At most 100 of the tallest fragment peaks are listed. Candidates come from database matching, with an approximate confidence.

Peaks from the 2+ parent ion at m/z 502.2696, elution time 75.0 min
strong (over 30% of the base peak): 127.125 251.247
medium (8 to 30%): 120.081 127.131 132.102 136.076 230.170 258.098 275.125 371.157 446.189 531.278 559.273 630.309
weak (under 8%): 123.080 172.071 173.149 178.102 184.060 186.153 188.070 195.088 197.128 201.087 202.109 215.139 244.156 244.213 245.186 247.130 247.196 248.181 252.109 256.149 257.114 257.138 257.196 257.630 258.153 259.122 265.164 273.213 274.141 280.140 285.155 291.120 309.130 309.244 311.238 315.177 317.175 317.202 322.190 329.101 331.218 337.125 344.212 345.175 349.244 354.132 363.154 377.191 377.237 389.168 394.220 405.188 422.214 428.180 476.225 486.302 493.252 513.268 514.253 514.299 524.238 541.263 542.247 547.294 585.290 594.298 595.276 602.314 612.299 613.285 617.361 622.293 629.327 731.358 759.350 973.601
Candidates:
1. HHNGIAELL	high, 99%
PTMs: none; Molecular formula: C44H70N14O13; Calculated mass: 1002.5247 Da; Intensity explained: 27%; Bond coverage: 7 of 8; Order not shown by the fragments: none
Interpreted peaks:
132.102  y1
245.186  y2
275.125  b2
389.168  b3
446.189  b4
559.273  b5
280.140  b5++
630.309  b6
759.350  b7
257.114  b2-H2O
371.157  b3-H2O
428.180  b4-H2O
541.263  b5-H2O
542.247  b5-NH3
612.299  b6-H2O
613.285  b6-NH3
247.130  a2
531.278  a5
602.314  a6
731.358  a7
285.155  internal-NGI
309.130  internal-HNG
422.214  internal-HNGI

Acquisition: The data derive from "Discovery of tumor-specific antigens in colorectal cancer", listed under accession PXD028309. The biological source of the sample is Homo sapiens. The sample: material: colon tissue (tumor and matched normal adjacent tissue); clinical group: colorectal cancer patient; extract: MHC class I immunoprecipitation (W6/32); tmt channels: normal adjacent tissue (126) and tumor (127N). Protease digestion: not performed. The mass spectrometer used for acquisition was Orbitrap Exploris 480.